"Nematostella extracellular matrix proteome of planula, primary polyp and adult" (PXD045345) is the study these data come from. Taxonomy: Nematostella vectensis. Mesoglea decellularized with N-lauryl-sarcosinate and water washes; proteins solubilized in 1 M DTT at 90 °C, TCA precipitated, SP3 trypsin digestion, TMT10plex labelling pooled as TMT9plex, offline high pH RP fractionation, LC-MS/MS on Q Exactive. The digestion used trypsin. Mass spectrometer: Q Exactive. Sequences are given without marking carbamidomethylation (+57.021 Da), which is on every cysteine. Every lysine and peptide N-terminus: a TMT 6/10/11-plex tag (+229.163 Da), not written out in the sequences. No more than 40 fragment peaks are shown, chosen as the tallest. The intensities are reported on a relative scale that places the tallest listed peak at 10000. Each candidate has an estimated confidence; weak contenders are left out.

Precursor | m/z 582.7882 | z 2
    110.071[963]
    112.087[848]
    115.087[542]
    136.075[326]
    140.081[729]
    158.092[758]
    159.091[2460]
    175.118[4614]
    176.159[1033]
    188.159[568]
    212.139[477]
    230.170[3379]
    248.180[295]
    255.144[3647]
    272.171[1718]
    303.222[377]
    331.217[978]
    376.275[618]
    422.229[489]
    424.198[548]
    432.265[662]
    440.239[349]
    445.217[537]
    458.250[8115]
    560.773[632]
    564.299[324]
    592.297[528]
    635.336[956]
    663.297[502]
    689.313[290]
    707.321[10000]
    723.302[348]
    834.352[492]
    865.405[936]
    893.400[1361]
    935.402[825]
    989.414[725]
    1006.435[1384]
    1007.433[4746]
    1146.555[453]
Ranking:
1) TTCDWPR [99%]
Elemental formula: C47[13C]4H78N13[15N]O15S
Mass error: +1.9 ppm
Intensity explained: 70%
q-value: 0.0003
Observed mass: 1163.562 Da
Residues whose order the peaks leave open: none
Fragment annotation:
- 112.087: R-NH3 immonium
- 158.092: y1-NH3
- 159.091: W immonium
- 175.118: y1
- 230.170: intact tag
- 255.144: y2-NH3
- 272.171: y2
- 303.222: a1
- 331.217: b1
- 432.265: b2
- 440.239: y3-H2O
- 458.250: y3
- 564.299: a3
- 592.297: b3
- 689.313: b4-H2O
- 707.321: b4
- 834.352: y6
- 865.405: a5
- 893.400: b5